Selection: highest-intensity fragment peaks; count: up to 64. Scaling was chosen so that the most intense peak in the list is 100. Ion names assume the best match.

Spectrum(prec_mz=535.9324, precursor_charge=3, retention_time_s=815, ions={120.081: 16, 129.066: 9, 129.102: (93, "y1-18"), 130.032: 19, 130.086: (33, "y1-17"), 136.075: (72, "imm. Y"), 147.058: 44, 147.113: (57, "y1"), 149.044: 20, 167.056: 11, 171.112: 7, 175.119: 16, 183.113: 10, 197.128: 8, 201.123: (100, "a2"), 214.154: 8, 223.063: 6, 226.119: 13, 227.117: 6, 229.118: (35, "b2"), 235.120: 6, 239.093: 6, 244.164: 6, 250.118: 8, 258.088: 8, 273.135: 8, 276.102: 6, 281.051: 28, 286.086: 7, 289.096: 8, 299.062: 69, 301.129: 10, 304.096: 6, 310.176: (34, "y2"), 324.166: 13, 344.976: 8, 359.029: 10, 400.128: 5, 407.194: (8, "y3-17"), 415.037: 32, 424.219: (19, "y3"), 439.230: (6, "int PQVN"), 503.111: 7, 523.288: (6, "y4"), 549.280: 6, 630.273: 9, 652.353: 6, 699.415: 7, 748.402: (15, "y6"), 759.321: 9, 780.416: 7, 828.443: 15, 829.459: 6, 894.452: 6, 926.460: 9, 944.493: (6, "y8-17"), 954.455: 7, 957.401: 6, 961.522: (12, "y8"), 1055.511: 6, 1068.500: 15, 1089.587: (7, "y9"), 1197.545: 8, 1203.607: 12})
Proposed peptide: VEC[Propionamide]NQGRPQVNYK
Assignment confidence: likely

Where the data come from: Proteins were proteolysed with trypsin. Instrument: Q Exactive HF; fragmentation: HCD.